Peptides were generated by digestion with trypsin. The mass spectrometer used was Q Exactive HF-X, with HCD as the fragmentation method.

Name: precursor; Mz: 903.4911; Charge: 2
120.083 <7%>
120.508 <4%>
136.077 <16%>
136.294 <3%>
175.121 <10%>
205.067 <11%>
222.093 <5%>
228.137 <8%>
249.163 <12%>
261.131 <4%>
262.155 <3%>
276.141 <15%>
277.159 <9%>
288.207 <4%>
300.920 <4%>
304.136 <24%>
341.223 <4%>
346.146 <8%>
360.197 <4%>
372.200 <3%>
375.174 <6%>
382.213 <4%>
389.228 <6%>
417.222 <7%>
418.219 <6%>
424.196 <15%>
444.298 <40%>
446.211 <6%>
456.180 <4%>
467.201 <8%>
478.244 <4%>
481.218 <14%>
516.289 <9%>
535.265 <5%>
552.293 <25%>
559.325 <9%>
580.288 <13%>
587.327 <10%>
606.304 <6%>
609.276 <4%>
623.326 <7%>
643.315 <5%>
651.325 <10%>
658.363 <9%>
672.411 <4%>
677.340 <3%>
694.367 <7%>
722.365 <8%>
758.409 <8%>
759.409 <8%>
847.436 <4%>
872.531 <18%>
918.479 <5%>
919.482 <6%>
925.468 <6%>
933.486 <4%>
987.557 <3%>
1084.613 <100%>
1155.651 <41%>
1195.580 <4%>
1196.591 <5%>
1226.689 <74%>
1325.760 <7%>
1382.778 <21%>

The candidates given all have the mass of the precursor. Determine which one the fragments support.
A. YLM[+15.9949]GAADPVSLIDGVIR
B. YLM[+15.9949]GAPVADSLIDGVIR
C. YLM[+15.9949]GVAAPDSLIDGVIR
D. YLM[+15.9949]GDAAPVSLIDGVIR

It is C, YLM[+15.9949]GVAAPDSLIDGVIR.

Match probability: 0.99
Identified fragments: 136.077 is immonium Y, 175.121 is y1, 205.067 is int. M[+15.9949]G, 228.137 is int. GVA, 249.163 is a2, 261.131 is int. LM[+15.9949], 277.159 is b2, 288.207 is y2, 304.136 is int. M[+15.9949]GV, 360.197 is b3-CH4SO, 375.174 is int. M[+15.9949]GVA, 417.222 is b4-CH4SO, 424.196 is b3, 444.298 is y4, 481.218 is b4, 516.289 is b5-CH4SO, 552.293 is a5, 559.325 is y5, 580.288 is b5, 587.327 is b6-CH4SO, 623.326 is a6, 651.325 is b6, 658.363 is b7-CH4SO, 672.411 is y6, 694.367 is a7, 722.365 is b7, 872.531 is y8, 987.557 is y9, 1084.613 is y10, 1155.651 is y11, 1226.689 is y12, 1325.760 is y13, 1382.778 is y14